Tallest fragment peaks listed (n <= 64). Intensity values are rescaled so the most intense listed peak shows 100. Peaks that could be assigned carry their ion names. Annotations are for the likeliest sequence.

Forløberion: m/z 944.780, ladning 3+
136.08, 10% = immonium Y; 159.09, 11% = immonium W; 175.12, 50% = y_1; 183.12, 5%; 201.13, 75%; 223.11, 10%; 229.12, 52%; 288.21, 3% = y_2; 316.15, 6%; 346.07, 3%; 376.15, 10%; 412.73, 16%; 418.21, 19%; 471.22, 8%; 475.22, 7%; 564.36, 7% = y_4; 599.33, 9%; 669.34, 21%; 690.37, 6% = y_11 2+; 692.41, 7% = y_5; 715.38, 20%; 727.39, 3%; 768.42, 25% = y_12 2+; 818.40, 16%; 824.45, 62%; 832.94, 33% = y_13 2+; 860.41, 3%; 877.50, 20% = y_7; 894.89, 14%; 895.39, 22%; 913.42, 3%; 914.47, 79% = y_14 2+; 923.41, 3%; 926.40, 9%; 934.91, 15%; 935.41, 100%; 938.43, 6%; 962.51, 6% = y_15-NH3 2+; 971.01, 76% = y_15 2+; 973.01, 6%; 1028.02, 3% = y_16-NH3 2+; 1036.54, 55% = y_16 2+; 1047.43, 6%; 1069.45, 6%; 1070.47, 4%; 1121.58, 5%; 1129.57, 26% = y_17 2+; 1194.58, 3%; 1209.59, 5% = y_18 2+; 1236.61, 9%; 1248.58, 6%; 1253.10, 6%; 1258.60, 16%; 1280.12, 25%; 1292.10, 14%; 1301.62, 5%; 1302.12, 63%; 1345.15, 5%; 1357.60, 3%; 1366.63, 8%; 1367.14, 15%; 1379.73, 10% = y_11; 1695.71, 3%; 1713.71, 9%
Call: [+42.0106]-VESGC[+57.0215]WMLYERPNYQGQQYLLR
Estimated probability: 98%
Modifications: acetylation on the N-terminus and carbamidomethylation on C5; Chemical formula: C126H186N34O37S2; Calculated monoisotopic mass: 2831.3160 Da; Share of listed intensity explained: 37%; Cleavages seen: 13 of 21; Protein's organism: Homo sapiens

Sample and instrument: The sample was taken from Homo sapiens. Digestion was done with trypsin. Fragmentation = HCD.